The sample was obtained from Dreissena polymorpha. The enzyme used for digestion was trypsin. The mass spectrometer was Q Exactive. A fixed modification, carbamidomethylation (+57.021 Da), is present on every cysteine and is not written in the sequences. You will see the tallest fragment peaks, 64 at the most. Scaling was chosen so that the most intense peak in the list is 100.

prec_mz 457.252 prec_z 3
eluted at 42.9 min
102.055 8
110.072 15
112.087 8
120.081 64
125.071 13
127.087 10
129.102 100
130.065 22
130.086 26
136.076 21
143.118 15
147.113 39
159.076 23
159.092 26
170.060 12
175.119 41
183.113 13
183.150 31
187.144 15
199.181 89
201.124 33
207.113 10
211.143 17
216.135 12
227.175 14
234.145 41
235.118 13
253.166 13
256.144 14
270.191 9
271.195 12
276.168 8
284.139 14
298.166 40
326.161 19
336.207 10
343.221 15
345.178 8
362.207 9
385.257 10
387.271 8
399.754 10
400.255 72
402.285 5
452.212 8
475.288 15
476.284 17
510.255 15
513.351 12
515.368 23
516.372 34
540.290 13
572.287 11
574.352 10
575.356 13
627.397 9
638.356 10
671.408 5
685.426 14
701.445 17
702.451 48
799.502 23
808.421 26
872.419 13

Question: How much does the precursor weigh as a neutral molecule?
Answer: 1368.734 Da, calculated as (m/z − 1.00728) × 3.

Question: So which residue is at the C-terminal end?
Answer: Residue: lysine (K).

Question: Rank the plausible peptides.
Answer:
1. LITGLSM(+15.99)KFESK (99%)

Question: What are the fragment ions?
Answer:
  147.113 y(1) +K
  234.145 y(2) +S
  510.255 y(4) +FE
  638.356 y(5) +K
  872.419 y(7) +SM(+15.99)
  572.287 y(10) 2+ +TGL
  227.175 b(2) +LI
  129.102 y(1)-H2O
  130.086 y(1)-NH3
  216.135 y(2)-H2O
  345.178 y(3)-H2O
  808.421 y(7)-CH4SO
  540.290 y(10)-CH4SO 2+
  199.181 a(2)
  102.055 imm E
  120.081 imm F

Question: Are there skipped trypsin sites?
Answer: Count: 1. Location: after K8.

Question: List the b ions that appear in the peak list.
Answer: b2.